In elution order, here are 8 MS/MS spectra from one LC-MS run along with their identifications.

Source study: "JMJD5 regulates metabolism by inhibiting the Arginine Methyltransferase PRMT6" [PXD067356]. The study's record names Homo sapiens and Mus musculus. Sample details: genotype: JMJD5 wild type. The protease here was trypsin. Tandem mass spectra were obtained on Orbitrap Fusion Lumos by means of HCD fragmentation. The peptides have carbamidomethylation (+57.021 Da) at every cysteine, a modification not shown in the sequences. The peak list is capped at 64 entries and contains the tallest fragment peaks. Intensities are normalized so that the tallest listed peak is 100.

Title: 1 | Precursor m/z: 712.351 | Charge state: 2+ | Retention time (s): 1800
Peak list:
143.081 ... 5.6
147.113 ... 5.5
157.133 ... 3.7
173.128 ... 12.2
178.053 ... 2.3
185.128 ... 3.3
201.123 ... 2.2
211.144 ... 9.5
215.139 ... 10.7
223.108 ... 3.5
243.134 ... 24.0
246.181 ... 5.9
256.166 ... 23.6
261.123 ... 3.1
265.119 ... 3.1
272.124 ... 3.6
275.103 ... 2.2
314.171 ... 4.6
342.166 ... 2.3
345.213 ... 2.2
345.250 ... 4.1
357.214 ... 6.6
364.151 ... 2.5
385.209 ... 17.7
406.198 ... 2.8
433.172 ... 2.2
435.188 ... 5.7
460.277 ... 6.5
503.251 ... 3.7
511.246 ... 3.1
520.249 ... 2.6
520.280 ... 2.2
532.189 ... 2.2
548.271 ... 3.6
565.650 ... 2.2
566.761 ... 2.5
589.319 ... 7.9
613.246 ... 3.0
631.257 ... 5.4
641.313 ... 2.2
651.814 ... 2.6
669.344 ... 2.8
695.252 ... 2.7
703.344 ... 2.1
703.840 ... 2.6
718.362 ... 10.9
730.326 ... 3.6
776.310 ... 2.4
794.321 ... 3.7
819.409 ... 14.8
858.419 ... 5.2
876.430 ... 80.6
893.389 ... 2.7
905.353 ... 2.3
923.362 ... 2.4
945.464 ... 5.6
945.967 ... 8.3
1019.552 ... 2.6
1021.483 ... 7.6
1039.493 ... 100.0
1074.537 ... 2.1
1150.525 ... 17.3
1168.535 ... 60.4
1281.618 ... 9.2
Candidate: AAIEYGTEEDVVK, 0.99
Interpreted peaks:
- b2, 143.081
- y1, 147.113
- internal AI-28, 157.133
- internal AI, 185.128
- internal IE-28, 215.139
- internal IE, 243.134
- y2, 246.181
- b3, 256.166
- internal AIE, 314.171
- y3, 345.250
- a4, 357.214
- b4, 385.209
- internal IEY, 406.198
- y4, 460.277
- y9-18(2+), 511.246
- y9(2+), 520.249
- a5, 520.280
- b5, 548.271
- y5, 589.319
- y11(2+), 641.313
- parent-18(2+), 703.344
- parent-17(2+), 703.840
- y6, 718.362
- y7, 819.409
- y8-18, 858.419
- y8, 876.430
- y9-18, 1021.483
- y9, 1039.493
- y10-18, 1150.525
- y10, 1168.535
- y11, 1281.618

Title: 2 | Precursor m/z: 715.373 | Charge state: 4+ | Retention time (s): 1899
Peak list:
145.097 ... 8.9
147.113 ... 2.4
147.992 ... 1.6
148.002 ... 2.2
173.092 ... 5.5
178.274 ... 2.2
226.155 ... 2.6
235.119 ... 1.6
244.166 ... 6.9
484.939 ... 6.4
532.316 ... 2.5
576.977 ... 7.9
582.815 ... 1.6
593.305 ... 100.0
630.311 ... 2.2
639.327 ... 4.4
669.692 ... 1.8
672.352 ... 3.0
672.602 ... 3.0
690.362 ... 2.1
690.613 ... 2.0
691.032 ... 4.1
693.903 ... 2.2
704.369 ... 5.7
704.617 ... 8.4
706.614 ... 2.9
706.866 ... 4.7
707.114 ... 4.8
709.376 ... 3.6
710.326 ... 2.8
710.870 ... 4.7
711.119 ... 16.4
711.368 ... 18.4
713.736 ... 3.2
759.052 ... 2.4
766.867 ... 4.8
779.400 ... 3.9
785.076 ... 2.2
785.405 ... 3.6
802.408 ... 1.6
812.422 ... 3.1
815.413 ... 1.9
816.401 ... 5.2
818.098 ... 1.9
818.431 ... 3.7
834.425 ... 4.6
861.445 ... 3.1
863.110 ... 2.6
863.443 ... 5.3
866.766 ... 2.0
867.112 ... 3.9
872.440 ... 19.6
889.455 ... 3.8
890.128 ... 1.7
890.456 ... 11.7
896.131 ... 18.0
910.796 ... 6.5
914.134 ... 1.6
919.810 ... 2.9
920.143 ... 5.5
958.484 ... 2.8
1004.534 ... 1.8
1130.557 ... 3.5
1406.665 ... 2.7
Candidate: TASFVARNGPEFEARIRQNEINNPK, 0.99
Interpreted peaks:
- a2, 145.097
- y1, 147.113
- b2, 173.092
- y2-18, 226.155
- y2, 244.166
- y12(3+), 484.939
- y14(3+), 576.977
- b12-18(2+), 630.311
- y23(4+), 672.352
- y23(4+) 13C, 672.602
- parent-18(4+), 710.870
- parent-17(4+), 711.119
- parent-17(4+) 13C, 711.368
- y20(3+), 785.076
- y20(3+) 13C, 785.405
- y21(3+), 818.098
- y21(3+) 13C, 818.431
- b22(3+), 834.425
- b23(3+), 872.440
- y23(3+), 896.131
- y24(3+), 919.810
- y24(3+) 13C, 920.143
- b11, 1130.557
- b13, 1406.665

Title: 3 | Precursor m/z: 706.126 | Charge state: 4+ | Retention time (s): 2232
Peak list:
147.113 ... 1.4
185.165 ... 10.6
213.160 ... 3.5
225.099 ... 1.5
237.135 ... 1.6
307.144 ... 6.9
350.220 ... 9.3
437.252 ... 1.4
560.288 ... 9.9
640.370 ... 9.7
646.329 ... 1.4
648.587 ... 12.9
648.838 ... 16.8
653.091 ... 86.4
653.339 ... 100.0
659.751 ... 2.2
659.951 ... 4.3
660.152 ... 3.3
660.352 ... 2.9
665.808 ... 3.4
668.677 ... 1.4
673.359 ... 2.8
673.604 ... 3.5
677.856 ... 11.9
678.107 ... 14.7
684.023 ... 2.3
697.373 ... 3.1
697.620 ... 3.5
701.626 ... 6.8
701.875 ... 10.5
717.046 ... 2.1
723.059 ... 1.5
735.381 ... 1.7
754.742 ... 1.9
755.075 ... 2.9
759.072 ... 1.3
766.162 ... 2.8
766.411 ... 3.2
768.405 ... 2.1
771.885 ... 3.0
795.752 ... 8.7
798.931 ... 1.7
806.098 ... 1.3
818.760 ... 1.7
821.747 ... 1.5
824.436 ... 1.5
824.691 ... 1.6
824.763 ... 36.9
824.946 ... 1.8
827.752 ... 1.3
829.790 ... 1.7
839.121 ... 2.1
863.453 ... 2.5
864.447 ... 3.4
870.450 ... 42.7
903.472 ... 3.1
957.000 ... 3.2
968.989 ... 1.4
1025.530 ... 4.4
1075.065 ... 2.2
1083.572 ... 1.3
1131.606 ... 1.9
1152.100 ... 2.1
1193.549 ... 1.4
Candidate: IVHSSMTRAIETTDIISRHLPGVCK, 0.99
Interpreted peaks:
- y1, 147.113
- a2, 185.165
- b2, 213.160
- y2, 307.144
- b3, 350.220
- b4, 437.252
- y5, 560.288
- y11(2+), 640.370
- y23(4+), 653.091
- y23(4+) 13C, 653.339
- y24(4+), 677.856
- y24(4+) 13C, 678.107
- parent-18(4+), 701.626
- parent-17(4+), 701.875
- b19(3+), 717.046
- y19(3+), 723.059
- b20(3+), 754.742
- b20(3+) 13C, 755.075
- b14(2+), 771.885
- y21(3+), 795.752
- y14(2+), 798.931
- b22(3+), 806.098
- y22(3+), 824.763
- b23(3+), 839.121
- y15(2+), 863.453
- y23(3+), 870.450
- y24(3+), 903.472
- b19(2+), 1075.065
- b20(2+), 1131.606

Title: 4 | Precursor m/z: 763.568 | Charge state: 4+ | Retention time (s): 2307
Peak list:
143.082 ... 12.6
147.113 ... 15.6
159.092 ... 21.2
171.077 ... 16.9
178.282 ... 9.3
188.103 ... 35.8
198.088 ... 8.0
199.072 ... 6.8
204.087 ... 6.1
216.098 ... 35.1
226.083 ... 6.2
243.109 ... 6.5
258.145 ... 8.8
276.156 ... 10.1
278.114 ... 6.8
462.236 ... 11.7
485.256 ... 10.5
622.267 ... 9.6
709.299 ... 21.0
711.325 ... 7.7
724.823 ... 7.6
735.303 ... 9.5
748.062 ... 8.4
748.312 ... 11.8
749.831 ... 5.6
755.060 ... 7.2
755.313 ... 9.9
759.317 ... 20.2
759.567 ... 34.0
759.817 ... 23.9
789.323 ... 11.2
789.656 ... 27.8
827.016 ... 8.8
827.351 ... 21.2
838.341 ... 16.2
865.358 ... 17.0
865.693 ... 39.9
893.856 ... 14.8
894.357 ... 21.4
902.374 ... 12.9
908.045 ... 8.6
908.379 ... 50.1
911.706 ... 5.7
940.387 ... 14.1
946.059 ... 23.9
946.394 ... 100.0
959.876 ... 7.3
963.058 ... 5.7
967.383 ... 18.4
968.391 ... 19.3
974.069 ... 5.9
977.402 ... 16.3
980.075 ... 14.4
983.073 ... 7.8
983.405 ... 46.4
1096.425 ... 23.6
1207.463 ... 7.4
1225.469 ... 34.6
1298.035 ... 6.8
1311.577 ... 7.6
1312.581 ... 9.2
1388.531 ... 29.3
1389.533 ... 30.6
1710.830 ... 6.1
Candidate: NTNQDIYREMGFGHYEEEESCWEK, 0.99
Interpreted peaks:
- y1, 147.113
- imm W, 159.092
- a2, 188.103
- b2-18, 198.088
- b2-17, 199.072
- b2, 216.098
- y2-18, 258.145
- y2, 276.156
- y3, 462.236
- y4, 622.267
- y5, 709.299
- parent-17(4+), 759.317
- parent-17(4+) 13C, 759.567
- parent-17(4+) 13C2, 759.817
- y18(3+), 789.323
- y18(3+) 13C, 789.656
- y19(3+), 827.016
- y19(3+) 13C, 827.351
- y6, 838.341
- y14(2+), 893.856
- y14(2+) 13C, 894.357
- y21(3+), 908.045
- y22(3+), 946.059
- y7, 967.383
- y7 13C, 968.391
- y8, 1096.425
- y9-18, 1207.463
- y9, 1225.469
- y10, 1388.531
- y10 13C, 1389.533

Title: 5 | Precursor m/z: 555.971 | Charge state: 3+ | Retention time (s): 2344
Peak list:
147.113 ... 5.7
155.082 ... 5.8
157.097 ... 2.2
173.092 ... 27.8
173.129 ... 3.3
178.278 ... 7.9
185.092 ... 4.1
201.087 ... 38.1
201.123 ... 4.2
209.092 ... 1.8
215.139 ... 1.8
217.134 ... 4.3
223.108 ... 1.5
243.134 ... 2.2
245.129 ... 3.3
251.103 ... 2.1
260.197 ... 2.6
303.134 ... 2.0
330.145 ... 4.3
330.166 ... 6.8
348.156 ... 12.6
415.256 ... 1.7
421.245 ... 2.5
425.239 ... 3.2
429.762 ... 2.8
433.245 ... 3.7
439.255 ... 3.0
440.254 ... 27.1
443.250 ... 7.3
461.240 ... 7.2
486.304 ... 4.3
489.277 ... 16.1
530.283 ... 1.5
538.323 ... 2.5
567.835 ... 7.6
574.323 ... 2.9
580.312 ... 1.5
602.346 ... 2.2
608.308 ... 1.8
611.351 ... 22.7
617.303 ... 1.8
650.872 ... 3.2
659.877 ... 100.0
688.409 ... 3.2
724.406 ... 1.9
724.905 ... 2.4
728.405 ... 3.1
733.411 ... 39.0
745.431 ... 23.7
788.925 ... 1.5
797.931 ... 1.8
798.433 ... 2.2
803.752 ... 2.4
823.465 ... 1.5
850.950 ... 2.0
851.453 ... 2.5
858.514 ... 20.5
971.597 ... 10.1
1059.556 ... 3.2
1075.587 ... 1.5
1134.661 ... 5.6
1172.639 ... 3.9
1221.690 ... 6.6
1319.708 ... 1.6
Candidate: AEFPSYLLGGRSGALK, 0.99
Interpreted peaks:
- y1, 147.113
- internal PS-28, 157.097
- a2, 173.092
- internal PS, 185.092
- b2, 201.087
- internal FP-28, 217.134
- internal SY-28, 223.108
- internal FP, 245.129
- internal SY, 251.103
- y2, 260.197
- b3-18, 330.145
- b3, 348.156
- y9-17(2+), 421.245
- y9(2+), 429.762
- y13(3+), 440.254
- internal PSYL, 461.240
- y10(2+), 486.304
- y14(3+), 489.277
- y11(2+), 567.835
- internal PSYLL, 574.323
- y12-18(2+), 602.346
- y12(2+), 611.351
- y13-18(2+), 650.872
- y13(2+), 659.877
- y7, 688.409
- y14-18(2+), 724.406
- y14-17(2+), 724.905
- y8-17, 728.405
- y14(2+), 733.411
- y8, 745.431
- y15-18(2+), 788.925
- y15(2+), 797.931
- y15(2+) 13C, 798.433
- y9, 858.514
- y10, 971.597
- y11, 1134.661
- y12, 1221.690

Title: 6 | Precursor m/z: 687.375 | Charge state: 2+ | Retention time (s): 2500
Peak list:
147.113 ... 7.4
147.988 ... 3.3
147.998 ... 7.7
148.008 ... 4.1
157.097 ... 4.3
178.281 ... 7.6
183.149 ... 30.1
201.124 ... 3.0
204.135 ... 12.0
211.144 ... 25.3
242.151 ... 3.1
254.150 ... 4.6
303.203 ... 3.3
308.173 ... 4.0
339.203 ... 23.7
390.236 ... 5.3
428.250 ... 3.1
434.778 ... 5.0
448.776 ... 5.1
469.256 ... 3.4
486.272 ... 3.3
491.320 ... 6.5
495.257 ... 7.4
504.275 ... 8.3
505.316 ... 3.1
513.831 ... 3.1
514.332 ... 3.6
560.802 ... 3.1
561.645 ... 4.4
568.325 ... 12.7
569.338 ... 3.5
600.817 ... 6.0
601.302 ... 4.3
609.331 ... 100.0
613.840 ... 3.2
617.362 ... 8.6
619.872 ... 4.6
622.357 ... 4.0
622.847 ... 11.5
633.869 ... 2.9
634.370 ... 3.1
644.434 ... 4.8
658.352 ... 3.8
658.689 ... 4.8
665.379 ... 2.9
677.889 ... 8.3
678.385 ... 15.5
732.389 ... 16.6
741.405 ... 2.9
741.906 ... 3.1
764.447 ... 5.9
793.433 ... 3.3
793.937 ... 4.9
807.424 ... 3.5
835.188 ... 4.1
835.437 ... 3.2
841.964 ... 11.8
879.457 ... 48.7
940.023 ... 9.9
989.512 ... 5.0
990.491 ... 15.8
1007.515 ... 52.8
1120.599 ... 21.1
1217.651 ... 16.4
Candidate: GVPLQFDINSVGK, 0.99
Interpreted peaks:
- y1, 147.113
- b2, 157.097
- internal PL-28, 183.149
- y2, 204.135
- internal PL, 211.144
- internal LQ, 242.151
- b3, 254.150
- y3, 303.203
- internal PLQ, 339.203
- y4, 390.236
- y5-18, 486.272
- y9-18(2+), 495.257
- y5, 504.275
- y10(2+), 560.802
- y11-17(2+), 600.817
- internal PLQFD, 601.302
- y11(2+), 609.331
- y6, 617.362
- y7, 732.389
- y8, 879.457
- y9-18, 989.512
- y9-17, 990.491
- y9, 1007.515
- y10, 1120.599
- y11, 1217.651

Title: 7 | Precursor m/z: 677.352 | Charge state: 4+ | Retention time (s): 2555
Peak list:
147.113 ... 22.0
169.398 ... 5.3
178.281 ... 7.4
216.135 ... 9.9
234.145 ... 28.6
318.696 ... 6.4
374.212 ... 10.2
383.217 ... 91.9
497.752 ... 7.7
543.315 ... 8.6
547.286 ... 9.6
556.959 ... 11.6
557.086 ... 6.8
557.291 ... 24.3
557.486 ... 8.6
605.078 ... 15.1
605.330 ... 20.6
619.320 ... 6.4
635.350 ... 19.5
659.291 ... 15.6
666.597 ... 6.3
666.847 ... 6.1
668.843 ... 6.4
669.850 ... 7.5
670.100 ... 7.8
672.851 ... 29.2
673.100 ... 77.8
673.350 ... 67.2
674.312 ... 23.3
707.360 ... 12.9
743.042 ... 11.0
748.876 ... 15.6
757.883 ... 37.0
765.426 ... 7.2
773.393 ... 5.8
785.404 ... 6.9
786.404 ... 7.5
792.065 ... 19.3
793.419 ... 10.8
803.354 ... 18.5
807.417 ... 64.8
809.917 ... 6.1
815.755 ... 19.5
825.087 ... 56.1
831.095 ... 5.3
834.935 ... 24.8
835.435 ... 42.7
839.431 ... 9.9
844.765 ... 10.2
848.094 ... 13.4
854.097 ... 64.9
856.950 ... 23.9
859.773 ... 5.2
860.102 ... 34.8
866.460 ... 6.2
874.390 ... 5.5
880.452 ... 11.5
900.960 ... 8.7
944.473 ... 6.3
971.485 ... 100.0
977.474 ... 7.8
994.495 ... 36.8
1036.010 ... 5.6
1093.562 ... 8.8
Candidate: SSDRLDEAAQRLATVVNDERFVSK, 0.99
Interpreted peaks:
- y1, 147.113
- y2-18, 216.135
- y2, 234.145
- y5(2+), 318.696
- y6-18(2+), 374.212
- y6(2+), 383.217
- y8(2+), 497.752
- y9(2+), 547.286
- y21(4+), 605.078
- y21(4+) 13C, 605.330
- y17(3+), 635.350
- parent-18(4+), 672.851
- parent-17(4+), 673.100
- parent-17(4+) 13C, 673.350
- b6, 674.312
- b13(2+), 707.360
- b20(3+), 743.042
- b14-18(2+), 748.876
- b14(2+), 757.883
- y6, 765.426
- b21(3+), 792.065
- b7, 803.354
- b15(2+), 807.417
- b22(3+), 825.087
- b23(3+), 854.097
- b16(2+), 856.950
- b8, 874.390
- y7, 880.452
- b18(2+), 971.485
- y8-17, 977.474
- y8, 994.495
- b19(2+), 1036.010
- y9, 1093.562

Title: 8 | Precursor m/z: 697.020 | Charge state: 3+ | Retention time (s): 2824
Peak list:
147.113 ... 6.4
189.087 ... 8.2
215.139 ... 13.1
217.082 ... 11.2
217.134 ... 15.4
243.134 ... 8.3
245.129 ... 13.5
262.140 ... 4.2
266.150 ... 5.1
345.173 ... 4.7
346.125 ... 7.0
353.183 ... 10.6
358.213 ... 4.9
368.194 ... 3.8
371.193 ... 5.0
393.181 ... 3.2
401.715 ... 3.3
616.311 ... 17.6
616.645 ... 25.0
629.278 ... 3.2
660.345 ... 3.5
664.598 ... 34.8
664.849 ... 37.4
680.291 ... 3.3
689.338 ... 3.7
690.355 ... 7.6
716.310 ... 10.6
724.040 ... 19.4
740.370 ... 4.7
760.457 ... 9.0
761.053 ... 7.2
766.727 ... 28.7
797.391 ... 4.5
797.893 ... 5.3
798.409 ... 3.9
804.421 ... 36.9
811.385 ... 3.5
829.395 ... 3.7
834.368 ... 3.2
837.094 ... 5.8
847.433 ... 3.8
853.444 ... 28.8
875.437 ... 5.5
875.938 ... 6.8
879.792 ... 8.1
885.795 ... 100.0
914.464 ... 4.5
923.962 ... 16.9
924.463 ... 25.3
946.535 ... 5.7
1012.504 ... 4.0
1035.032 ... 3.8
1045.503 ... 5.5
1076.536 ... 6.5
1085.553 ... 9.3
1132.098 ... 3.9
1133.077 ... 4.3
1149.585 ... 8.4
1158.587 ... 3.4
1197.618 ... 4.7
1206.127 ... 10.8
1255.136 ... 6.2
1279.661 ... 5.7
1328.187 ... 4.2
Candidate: LEPGVNPSHLMNLFTYEK, 0.90
Interpreted peaks:
- y1, 147.113
- a2, 215.139
- b2, 243.134
- y16(3+), 616.311
- y16(3+) 13C, 616.645
- y12(2+), 740.370
- y13(2+), 797.391
- y13(2+) 13C, 797.893
- y15(2+), 875.437
- y15(2+) 13C, 875.938
- y7, 914.464
- y16(2+), 923.962
- y16(2+) 13C, 924.463
- y8, 1045.503
- y9, 1158.587
Apparently also in the isolation window: SEEPSVSIPFLQTALLRSSGSLGHRPSQEMDK [z=5] - b2 217.082, y2 262.140, b3 346.125, y3 393.181, b6 629.278, b7 716.310, b8 829.395, y7 834.368